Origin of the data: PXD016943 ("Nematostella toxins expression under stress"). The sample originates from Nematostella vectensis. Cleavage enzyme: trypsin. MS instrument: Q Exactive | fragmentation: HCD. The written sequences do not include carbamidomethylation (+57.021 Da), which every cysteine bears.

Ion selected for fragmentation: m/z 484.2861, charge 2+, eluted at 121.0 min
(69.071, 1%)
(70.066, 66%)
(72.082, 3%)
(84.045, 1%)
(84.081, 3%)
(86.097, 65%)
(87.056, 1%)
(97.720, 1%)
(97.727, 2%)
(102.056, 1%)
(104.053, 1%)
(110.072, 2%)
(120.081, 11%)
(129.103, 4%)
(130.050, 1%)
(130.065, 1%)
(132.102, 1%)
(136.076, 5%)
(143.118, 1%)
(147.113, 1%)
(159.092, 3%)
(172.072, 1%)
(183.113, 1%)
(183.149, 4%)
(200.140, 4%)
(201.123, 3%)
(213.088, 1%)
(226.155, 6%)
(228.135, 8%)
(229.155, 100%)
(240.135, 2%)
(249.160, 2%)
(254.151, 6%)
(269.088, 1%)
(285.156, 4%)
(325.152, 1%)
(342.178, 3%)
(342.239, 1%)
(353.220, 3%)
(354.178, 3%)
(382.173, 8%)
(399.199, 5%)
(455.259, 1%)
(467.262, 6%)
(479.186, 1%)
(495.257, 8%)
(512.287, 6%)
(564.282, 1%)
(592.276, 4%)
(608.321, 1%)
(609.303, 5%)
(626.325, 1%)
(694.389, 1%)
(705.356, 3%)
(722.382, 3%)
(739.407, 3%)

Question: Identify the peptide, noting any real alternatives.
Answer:
1) GGIGNINIPI - high

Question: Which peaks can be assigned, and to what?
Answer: {"y1+": 132.102, "y2+": 229.155, "y3+": 342.239, "b3+": 228.135, "b4+": 285.156, "b5+": 399.199, "b6+": 512.287, "b7+": 626.325, "b8+": 739.407, "b5-NH3+": 382.173, "b6-NH3+": 495.257, "b7-H2O+": 608.321, "b7-NH3+": 609.303, "b8-NH3+": 722.382, "a2+": 87.056, "a3+": 200.140, "int GN": 172.072, "int NIN": 342.178, "int NINI": 455.259, "immonium P": 70.066, "immonium L/I": 86.097}